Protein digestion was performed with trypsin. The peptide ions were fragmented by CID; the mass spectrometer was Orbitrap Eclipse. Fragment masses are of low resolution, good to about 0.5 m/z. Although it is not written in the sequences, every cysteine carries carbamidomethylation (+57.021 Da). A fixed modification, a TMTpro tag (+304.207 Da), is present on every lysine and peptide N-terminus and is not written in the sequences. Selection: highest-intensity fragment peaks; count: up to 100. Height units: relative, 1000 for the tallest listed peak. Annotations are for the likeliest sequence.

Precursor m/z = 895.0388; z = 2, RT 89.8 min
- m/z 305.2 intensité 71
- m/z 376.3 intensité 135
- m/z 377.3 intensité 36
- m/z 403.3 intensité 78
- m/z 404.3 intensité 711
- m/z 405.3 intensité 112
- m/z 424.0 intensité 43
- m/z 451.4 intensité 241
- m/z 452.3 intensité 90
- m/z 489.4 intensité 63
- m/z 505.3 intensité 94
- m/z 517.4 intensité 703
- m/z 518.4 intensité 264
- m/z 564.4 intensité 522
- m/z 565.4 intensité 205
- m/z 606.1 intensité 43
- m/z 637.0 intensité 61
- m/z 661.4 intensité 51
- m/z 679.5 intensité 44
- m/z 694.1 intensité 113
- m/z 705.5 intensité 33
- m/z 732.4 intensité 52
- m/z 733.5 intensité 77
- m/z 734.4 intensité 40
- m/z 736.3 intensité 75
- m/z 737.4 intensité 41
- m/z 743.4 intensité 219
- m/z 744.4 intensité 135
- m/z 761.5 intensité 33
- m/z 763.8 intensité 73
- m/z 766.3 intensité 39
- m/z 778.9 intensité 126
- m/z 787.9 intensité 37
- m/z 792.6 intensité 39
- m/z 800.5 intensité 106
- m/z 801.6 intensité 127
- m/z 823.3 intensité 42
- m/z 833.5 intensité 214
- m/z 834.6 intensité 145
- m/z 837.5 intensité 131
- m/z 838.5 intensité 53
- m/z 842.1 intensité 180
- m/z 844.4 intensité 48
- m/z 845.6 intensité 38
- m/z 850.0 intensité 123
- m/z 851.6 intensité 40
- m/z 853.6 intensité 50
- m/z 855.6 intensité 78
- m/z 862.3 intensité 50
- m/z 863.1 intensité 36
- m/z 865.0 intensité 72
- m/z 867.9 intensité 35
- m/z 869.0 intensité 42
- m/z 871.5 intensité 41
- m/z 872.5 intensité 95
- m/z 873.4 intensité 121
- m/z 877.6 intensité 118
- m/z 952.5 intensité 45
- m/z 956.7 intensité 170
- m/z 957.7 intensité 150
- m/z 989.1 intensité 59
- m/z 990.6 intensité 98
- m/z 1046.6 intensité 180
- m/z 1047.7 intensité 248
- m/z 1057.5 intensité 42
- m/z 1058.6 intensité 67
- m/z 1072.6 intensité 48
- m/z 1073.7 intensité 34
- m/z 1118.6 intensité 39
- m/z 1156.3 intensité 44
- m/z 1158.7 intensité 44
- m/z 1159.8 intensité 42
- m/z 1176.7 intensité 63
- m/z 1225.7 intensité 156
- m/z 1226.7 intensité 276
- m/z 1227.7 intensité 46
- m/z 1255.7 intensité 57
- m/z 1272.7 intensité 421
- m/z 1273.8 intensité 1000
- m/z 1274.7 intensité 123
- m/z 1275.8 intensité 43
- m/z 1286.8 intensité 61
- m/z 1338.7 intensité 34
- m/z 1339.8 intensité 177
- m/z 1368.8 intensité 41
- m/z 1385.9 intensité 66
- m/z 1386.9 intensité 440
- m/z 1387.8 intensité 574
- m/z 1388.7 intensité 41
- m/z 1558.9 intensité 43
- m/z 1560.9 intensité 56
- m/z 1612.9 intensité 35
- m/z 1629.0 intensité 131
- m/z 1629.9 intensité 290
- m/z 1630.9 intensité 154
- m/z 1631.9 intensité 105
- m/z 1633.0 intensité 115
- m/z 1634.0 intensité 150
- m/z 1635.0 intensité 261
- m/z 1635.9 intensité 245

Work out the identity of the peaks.
451.4 y1 +K, 564.4 y2 +I, 679.5 y3 +D, 736.3 y4 +G, 833.5 y5 +P, 1046.6 y8 +GVG, 1272.7 y10 +PE, 637.0 y10++, 1385.9 y11 +L, 404.3 b1 +V, 517.4 b2 +L, 743.4 b4 +PE, 800.5 b5 +G, 956.7 b7 +VG, 1225.7 b10 +PGD, 1338.7 b11 +I, 661.4 y3-H2O, 872.5 y6-H2O, 1158.7 y9-NH3, 1255.7 y10-NH3, 1368.8 y11-NH3, 376.3 a1, 489.4 a2, 871.5 a6, 405.3 b1 isotope, 452.3 y1 isotope, 518.4 b2 isotope, 565.4 y2 isotope, 737.4 y4 isotope, 744.4 b4 isotope, 834.6 y5 isotope

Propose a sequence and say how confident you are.
- VLPEGVGPGDIK (confidence 99%)

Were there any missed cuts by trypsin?
Missed sites: 0.

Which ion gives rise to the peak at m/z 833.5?
The signal at m/z 833.5 is annotated y5: the last 5 residues (PGDIK), charge 1+.

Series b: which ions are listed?
b1, b2, b4, b5, b7, b10 and b11.

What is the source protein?
MHC class II regulatory factor RFX1 (RFX1, P22670), residues 595 to 606.